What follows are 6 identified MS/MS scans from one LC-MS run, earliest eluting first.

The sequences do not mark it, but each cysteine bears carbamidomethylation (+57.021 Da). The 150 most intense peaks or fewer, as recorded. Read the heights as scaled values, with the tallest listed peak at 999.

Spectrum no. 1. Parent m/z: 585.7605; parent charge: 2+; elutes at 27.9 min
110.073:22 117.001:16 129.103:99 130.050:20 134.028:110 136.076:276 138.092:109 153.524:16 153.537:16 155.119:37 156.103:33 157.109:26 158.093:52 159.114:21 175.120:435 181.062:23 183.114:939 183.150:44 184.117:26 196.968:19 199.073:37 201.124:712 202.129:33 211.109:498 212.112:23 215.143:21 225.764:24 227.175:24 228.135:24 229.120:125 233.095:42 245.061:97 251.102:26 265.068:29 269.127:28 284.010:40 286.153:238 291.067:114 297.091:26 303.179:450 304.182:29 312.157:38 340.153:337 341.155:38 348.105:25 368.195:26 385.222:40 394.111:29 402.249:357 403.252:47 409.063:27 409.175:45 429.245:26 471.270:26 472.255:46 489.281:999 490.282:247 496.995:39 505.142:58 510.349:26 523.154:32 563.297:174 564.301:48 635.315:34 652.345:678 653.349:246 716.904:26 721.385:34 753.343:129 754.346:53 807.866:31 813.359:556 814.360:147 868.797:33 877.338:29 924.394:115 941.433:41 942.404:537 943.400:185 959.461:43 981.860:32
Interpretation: EVECYSVQR selected as M+1 (prob. 0.85); alternatively EVECYSVQ[Deamidated]R (prob. 0.05)
Molecular formula: C48H76N14O18S
Neutral mass: 1169.506 Da (M+1 peak)
Matched peaks for the leading candidate: y1 = 175.120; y2 = 303.179; y3 = 402.249; y4 = 489.281; y5 = 652.345; b2 = 229.120; y1-18 = 157.109; y1-17 = 158.093; y2-17 = 286.153; y3-17 = 385.222; y4-18 = 471.270; y4-17 = 472.255; y5-17 = 635.315; y7-17 = 924.394; b2-18 = 211.109; b3-18 = 340.153; a2 = 201.124; internal-VQ = 228.135; internal-YS-18 = 233.095; internal-YS = 251.102; Imm-Y = 136.076; a2 M+1 = 202.129; b2-18 M+1 = 212.112; y2 M+1 = 304.182; b3-18 M+1 = 341.155; y3 M+1 = 403.252; y4 M+1 = 490.282; y5 M+1 = 653.349

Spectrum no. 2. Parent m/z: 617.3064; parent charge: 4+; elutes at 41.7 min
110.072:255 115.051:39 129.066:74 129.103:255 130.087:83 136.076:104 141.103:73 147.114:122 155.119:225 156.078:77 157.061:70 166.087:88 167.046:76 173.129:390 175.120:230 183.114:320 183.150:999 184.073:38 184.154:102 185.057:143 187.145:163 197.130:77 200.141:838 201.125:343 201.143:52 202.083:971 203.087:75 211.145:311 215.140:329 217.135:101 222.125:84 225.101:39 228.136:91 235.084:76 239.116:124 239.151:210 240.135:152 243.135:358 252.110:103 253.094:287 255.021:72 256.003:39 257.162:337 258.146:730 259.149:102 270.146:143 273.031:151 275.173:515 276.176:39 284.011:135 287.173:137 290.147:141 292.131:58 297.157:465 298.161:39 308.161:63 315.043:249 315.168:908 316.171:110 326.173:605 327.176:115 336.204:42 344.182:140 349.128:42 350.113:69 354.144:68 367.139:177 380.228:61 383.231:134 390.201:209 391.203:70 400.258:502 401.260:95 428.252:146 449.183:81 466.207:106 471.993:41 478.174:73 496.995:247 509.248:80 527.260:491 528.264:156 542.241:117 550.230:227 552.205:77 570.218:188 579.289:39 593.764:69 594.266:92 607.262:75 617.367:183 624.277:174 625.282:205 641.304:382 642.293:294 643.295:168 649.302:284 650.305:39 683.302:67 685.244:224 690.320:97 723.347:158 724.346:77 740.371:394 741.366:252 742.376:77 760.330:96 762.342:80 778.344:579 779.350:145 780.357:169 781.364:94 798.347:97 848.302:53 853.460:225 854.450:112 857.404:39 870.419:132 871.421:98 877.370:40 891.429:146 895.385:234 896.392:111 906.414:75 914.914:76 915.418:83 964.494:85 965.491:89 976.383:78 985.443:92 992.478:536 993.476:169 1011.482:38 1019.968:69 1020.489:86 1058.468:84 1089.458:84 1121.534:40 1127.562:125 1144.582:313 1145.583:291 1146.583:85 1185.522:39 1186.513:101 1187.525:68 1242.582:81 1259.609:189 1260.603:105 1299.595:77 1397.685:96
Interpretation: ISNIPLDSETHN[Deamidated]YQIVNHDQK (prob. 0.90); alternatively ISNIPLDSETHNYQ[Deamidated]IVNHDQK (prob. 0.10)
Molecular formula: C106H164N30O38
Error: +5.8 ppm
Neutral mass: 2465.196 Da
Matched peaks for the leading candidate: y1 = 147.114; y2 = 275.173; y3 = 390.201; y4 = 527.260; y5 = 641.304; y6 = 740.371; y7 = 853.460; y9 = 1144.582; y10 = 1259.609; y14^2 = 857.404; y15^2 = 914.914; b2 = 201.125; b3 = 315.168; b4 = 428.252; y1-18 = 129.103; y1-17 = 130.087; y2-18 = 257.162; y2-17 = 258.146; y4-18 = 509.248; y5-17 = 624.277; y6-17 = 723.347; y8-17 = 964.494; y9-17 = 1127.562; y10-17 = 1242.582; y11-17^2 = 690.320; b2-18 = 183.114; b3-18 = 297.157; a2 = 173.129; a3 = 287.173; a4 = 400.258; internal-PLD = 326.173; internal-THN[Deamidated] = 354.144; internal-NHD = 367.139; internal-VNHD = 466.207; internal-PLDSET = 643.295; Imm-H = 110.072; Imm-Y = 136.076; y2-17 M+1 = 259.149; y2 M+1 = 276.176; b3-18 M+1 = 298.161; b3 M+1 = 316.171; internal-PLD M+1 = 327.176; y3 M+1 = 391.203; a4 M+1 = 401.260; y4 M+1 = 528.264; y6-17 M+1 = 724.346; y15^2 M+1 = 915.418; y8-17 M+1 = 965.491; y9 M+1 = 1145.583; y9 M+2 = 1146.583; y10 M+1 = 1260.603

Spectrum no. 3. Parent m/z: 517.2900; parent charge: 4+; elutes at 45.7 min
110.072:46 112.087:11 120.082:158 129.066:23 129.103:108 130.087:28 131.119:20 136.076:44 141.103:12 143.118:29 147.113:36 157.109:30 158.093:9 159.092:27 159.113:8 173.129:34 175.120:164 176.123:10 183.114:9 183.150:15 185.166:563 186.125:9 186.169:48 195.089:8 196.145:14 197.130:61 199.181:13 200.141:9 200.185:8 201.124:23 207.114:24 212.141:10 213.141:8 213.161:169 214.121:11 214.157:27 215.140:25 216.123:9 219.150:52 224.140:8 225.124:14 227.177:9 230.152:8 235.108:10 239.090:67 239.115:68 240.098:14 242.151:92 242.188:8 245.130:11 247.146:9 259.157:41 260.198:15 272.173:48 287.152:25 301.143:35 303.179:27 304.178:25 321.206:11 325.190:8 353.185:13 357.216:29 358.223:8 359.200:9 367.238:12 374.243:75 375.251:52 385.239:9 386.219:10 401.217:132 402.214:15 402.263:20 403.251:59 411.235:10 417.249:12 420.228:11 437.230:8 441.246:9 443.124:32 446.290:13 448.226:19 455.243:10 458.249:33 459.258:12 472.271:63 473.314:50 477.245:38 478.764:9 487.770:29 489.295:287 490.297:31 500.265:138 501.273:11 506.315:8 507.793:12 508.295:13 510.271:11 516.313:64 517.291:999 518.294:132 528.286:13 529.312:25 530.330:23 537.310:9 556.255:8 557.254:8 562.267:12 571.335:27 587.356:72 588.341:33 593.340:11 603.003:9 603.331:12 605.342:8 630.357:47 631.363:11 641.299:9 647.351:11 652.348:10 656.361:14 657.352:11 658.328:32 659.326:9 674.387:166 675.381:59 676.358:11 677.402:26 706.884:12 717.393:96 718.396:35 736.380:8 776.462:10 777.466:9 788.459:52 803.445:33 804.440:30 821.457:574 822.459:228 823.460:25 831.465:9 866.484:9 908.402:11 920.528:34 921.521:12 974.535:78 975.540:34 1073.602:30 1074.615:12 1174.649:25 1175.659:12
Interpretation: GAIQ[Deamidated]LGITHTVGSLSTKPER (prob. 0.90); alternatively GAIQLGITHTVGSLSTKPER selected as M+1 (prob. 0.10)
Molecular formula: C89H152N26O30
Error: +6.8 ppm
Neutral mass: 2065.131 Da
Matched peaks for the leading candidate: y1 = 175.120; y3 = 401.217; y4 = 529.312; y5 = 630.357; y6 = 717.393; y6^2 = 359.200; y9 = 974.535; y9^2 = 487.770; y10 = 1073.602; y10^2 = 537.310; y11 = 1174.649; y12^2 = 656.361; y13^2 = 706.884; b2 = 129.066; b3 = 242.151; b14^2 = 675.381; y1-18 = 157.109; y1-17 = 158.093; y9-18^2 = 478.764; y12-18^2 = 647.351; b3-18 = 224.140; b4-18 = 353.185; a3 = 214.157; p^4 = 517.291; Imm-H = 110.072; Imm-R-17 = 112.087; y1 M+1 = 176.123; y5 M+1 = 631.363; y6 M+1 = 718.396; y9 M+1 = 975.540; y10 M+1 = 1074.615; y11 M+1 = 1175.659

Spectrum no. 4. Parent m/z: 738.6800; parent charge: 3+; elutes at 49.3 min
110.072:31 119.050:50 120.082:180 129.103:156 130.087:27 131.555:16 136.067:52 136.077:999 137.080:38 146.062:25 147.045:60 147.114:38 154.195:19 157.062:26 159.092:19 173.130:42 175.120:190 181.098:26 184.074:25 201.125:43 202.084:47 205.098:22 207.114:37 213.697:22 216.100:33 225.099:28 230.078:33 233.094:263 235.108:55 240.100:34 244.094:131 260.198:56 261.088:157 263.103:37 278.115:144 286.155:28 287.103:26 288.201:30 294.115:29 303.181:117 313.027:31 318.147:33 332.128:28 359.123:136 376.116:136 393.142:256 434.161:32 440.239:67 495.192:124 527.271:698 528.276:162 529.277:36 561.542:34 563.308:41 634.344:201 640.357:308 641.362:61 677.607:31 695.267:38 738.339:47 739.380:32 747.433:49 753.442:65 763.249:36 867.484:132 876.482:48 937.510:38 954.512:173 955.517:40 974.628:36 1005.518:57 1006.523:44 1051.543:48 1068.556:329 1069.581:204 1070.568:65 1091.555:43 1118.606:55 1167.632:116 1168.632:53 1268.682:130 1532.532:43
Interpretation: YNDFGN[Deamidated]SFTVNSNLISHQR (prob. 0.95)
Molecular formula: C96H140N28O33
Error: +2.0 ppm
Neutral mass: 2213.018 Da
Matched peaks: y1 = 175.120; y2 = 303.181; y3 = 440.239; y4 = 527.271; y5 = 640.357; y6 = 753.442; y7 = 867.484; y8 = 954.512; y9 = 1068.556; y10 = 1167.632; y11 = 1268.682; b2 = 278.115; b3 = 393.142; y2-17 = 286.155; y9-17 = 1051.543; b2-17 = 261.088; b3-17 = 376.116; internal-TV-28 = 173.130; internal-NS-18 = 184.074; internal-TV = 201.125; internal-NS = 202.084; internal-FG = 205.098; internal-SF-28 = 207.114; internal-SH = 225.099; internal-ND = 230.078; internal-SF = 235.108; internal-DF = 263.103; Imm-H = 110.072; Imm-F = 120.082; Imm-Y = 136.077; Imm-Y M+1 = 137.080; y4 M+1 = 528.276; y4 M+2 = 529.277; y5 M+1 = 641.362; y8 M+1 = 955.517; y10 M+1 = 1168.632

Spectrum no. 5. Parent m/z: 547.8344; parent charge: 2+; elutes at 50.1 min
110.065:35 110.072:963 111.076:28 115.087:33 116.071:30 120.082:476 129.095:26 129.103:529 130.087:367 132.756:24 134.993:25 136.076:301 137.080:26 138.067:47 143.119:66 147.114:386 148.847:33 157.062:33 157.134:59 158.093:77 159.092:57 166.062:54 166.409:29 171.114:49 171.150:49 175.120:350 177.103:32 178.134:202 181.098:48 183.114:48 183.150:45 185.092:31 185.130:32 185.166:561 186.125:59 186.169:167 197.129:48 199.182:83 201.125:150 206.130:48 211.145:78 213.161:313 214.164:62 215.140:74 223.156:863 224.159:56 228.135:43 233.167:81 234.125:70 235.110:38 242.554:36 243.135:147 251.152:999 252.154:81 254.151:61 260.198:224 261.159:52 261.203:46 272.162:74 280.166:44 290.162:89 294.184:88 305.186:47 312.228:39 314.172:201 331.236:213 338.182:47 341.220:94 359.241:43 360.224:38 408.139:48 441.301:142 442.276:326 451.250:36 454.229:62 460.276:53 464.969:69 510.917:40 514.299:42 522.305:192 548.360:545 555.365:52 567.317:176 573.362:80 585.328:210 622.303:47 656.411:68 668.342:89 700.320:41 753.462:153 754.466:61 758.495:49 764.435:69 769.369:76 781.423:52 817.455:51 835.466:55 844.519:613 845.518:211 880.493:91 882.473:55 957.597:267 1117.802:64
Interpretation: HLSAILEALK (prob. 0.99)
Molecular formula: C50H87N13O14
Error: +4.3 ppm
Neutral mass: 1093.654 Da
Matched peaks: y1 = 147.114; y2 = 260.198; y3 = 331.236; y4 = 460.276; y5 = 573.362; y8 = 844.519; y9 = 957.597; b2 = 251.152; b3 = 338.182; b5 = 522.305; b7 = 764.435; b8 = 835.466; y1-18 = 129.103; y1-17 = 130.087; b8-18 = 817.455; a2 = 223.156; internal-AI-28 = 157.134; internal-LS-18 = 183.114; internal-AI = 185.130; internal-LS = 201.125; internal-LE-28 = 215.140; internal-LE = 243.135; internal-LSA-18 = 254.151; internal-LSA = 272.162; internal-LEA = 314.172; Imm-H = 110.072; Imm-H M+1 = 111.076; a2 M+1 = 224.159; b2 M+1 = 252.154; y2 M+1 = 261.203; y8 M+1 = 845.518

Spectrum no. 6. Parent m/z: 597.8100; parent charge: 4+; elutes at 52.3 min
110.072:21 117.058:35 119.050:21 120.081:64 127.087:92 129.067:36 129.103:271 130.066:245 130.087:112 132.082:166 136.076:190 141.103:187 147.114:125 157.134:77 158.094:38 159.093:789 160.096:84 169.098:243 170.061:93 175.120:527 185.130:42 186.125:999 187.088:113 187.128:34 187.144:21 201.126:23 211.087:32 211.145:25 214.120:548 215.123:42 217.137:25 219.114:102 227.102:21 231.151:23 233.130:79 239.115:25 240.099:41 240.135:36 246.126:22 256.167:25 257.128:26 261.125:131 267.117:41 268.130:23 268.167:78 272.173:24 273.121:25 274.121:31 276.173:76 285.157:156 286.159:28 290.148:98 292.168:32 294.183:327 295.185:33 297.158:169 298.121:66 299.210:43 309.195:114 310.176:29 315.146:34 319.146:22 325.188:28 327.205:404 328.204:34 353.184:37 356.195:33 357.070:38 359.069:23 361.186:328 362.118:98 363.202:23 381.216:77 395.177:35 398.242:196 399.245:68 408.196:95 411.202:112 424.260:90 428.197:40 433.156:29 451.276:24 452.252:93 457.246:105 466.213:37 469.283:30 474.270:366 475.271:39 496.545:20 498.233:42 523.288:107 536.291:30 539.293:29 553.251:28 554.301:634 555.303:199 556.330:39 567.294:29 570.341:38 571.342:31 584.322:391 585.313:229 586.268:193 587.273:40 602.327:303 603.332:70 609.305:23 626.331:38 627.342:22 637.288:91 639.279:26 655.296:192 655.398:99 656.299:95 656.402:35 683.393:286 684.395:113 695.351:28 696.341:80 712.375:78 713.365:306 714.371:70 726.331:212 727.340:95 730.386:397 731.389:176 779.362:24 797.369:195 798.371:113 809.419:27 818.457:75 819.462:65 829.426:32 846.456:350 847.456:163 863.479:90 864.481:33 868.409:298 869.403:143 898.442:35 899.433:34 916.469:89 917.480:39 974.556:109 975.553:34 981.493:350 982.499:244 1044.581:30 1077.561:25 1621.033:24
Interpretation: [Acetyl]-KDLWVYKPAQNSWQQLADR (prob. 0.90)
Molecular formula: C109H162N30O31
Error: +3.6 ppm
Neutral mass: 2387.211 Da
Matched peaks: y1 = 175.120; y2 = 290.148; y3 = 361.186; y4 = 474.270; y5 = 602.327; y6 = 730.386; y7 = 916.469; y1-17 = 158.094; y2-17 = 273.121; y4-17 = 457.246; y5-18 = 584.322; y6-18 = 712.375; y6-17 = 713.365; b2-18 = 268.130; b3-18 = 381.216; b4-18 = 567.294; b6-18 = 829.426; b10-18^2 = 627.342; internal-PAQ = 297.158; internal-LWV = 399.245; internal-PAQN = 411.202; internal-PAQNS = 498.233; Imm-Y = 136.076; Imm-W = 159.093; Imm-W M+1 = 160.096; y4 M+1 = 475.271; y5 M+1 = 603.332; y6-17 M+1 = 714.371; y6 M+1 = 731.389; y7 M+1 = 917.480

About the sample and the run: The sample analysed here came from Homo sapiens. The sample was digested using trypsin. Fragmentation mode: HCD.